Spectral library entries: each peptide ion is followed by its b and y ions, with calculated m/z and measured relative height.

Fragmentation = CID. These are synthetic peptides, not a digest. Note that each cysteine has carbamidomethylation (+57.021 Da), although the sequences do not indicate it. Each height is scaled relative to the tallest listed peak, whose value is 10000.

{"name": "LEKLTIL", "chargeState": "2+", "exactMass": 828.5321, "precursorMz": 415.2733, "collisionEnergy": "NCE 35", "peak_list": {"132.1019": [2500, "y1"],"242.6601": [200, "b4 2+"],"243.1339": [5000, "b2"],"245.1860": [1100, "y2"],"293.1840": [100, "b5 2+"],"346.2336": [300, "y3"],"349.7260": [1700, "b6 2+"],"358.7313": [100, "y6 2+"],"371.2289": [400, "b3"],"459.3177": [300, "y4"],"484.3130": [700, "b4"],"585.3607": [2200, "b5"],"587.4127": [8701, "y5"],"698.4447": [10000, "b6"],"716.4553": [2000, "y6"]}}

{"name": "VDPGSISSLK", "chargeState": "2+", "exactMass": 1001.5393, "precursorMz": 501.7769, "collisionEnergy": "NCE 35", "peak_list": {"215.1026": [600, "b2"],"394.7292": [10000, "y8 2+"],"452.2427": [200, "y9 2+"],"788.4512": [1801, "y8"]}}

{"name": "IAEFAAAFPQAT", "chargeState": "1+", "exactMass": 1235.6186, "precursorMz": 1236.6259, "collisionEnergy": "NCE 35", "peak_list": {"416.2140": [600, "y4"],"563.2824": [1600, "y5"],"603.3137": [300, "b6"],"634.3195": [500, "y6"],"674.3508": [1300, "b7"],"705.3566": [800, "y7"],"776.3937": [1100, "y8"],"821.4192": [10000, "b8"],"918.4720": [100, "b9"],"923.4622": [200, "y9"],"1046.5305": [900, "b10"],"1052.5048": [100, "y10"],"1117.5676": [6001, "b11"]}}

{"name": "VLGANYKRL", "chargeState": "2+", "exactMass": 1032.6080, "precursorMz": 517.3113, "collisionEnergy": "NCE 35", "peak_list": {"213.1598": [1000, "b2"],"270.1812": [700, "b3"],"288.2030": [700, "y2"],"341.2183": [400, "b4"],"347.2057": [500, "y5 2+"],"373.7134": [200, "b7 2+"],"382.7243": [800, "y6 2+"],"411.2350": [10000, "y7 2+"],"416.2980": [1000, "y3"],"451.7640": [2800, "b8 2+"],"455.2613": [400, "b5"],"467.7771": [8799, "y8 2+"],"579.3613": [1000, "y4"],"618.3246": [700, "b6"],"693.4042": [2200, "y5"],"746.4196": [200, "b7"],"764.4413": [700, "y6"],"821.4628": [8198, "y7"],"902.5207": [300, "b8"],"934.5469": [300, "y8"]}}

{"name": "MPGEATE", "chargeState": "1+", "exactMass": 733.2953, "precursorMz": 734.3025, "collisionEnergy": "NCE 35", "peak_list": {"229.1005": [400, "b2"],"249.1081": [400, "y2"],"286.1220": [1100, "b3"],"320.1452": [200, "y3"],"415.1646": [7100, "b4"],"449.1878": [300, "y4"],"486.2017": [9902, "b5"],"506.2093": [1400, "y5"],"587.2494": [7202, "b6"],"603.2620": [10000, "y6"]}}

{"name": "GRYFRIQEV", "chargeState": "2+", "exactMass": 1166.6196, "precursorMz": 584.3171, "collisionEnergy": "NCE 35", "peak_list": {"214.1299": [1666, "b2"],"340.6850": [5000, "b5 2+"],"375.1874": [1666, "y3"],"397.2270": [833, "b6 2+"],"461.2563": [5000, "b7 2+"],"524.2616": [1666, "b4"],"525.7776": [10000, "b8 2+"],"555.8063": [2500, "y8 2+"],"644.3726": [1666, "y5"],"791.4410": [3333, "y6"],"954.5043": [7500, "y7"]}}

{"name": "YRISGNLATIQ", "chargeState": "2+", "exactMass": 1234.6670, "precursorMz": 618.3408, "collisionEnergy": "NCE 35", "peak_list": {"260.1605": [3401, "y2"],"320.1717": [500, "b2"],"361.2082": [1000, "y3"],"432.2453": [1700, "y4"],"433.2558": [1400, "b3"],"438.2403": [500, "b8 2+"],"488.7642": [2600, "b9 2+"],"520.2878": [500, "b4"],"536.8091": [10000, "y10 2+"],"545.3293": [3601, "y5"],"577.3093": [1300, "b5"],"659.3723": [400, "y6"],"691.3522": [800, "b6"],"716.3937": [400, "y7"],"803.4258": [700, "y8"],"804.4363": [2500, "b7"],"875.4734": [4099, "b8"],"916.5098": [500, "y9"],"976.5211": [4900, "b9"],"1072.6110": [1300, "y10"],"1089.6051": [9102, "b10"]}}